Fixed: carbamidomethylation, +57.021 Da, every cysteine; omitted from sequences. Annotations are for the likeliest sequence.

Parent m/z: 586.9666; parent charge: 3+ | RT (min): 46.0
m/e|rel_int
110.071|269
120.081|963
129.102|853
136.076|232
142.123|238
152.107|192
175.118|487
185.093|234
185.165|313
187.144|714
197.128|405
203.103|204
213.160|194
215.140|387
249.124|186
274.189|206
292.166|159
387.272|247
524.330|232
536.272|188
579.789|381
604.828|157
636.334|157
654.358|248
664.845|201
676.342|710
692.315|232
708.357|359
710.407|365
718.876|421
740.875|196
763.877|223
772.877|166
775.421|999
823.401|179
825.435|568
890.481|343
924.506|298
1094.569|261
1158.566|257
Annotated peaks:
y1 175.118
y2 274.189
y3 387.272
y4 524.330
y5 710.407
y6 825.435
y7 924.506
y8++ 536.272
y9 1158.566
y9++ 579.789
y10++ 636.334
y11++ 664.845
y12++ 708.357
y13++ 772.877
y14++ 823.401
b2 215.140
y9-CH4SO 1094.569
y13-CH4SO++ 740.875
y13-H2O++ 763.877
b2-H2O 197.128
a2 187.144
int LV-CO 185.165
int LV 213.160
imm(H) 110.071
Rank 1: LTESGLSM[Oxidation]VDWHLVR
Confidence in the match: very high
Other candidates: n/a
Mods: oxidation on M8
Chemical formula: C77H123N21O24S
Backbone bonds with an ion: 14 of 14

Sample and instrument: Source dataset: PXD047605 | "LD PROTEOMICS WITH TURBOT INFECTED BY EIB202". The sample under study is from Scophthalmus maximus. The sample: material: liver lipid droplets; time: 48 hours post-injection; treatment: PBS injection (control). Protease for the digest: trypsin. The spectra come from Q Exactive HF, and fragmentation was by HCD.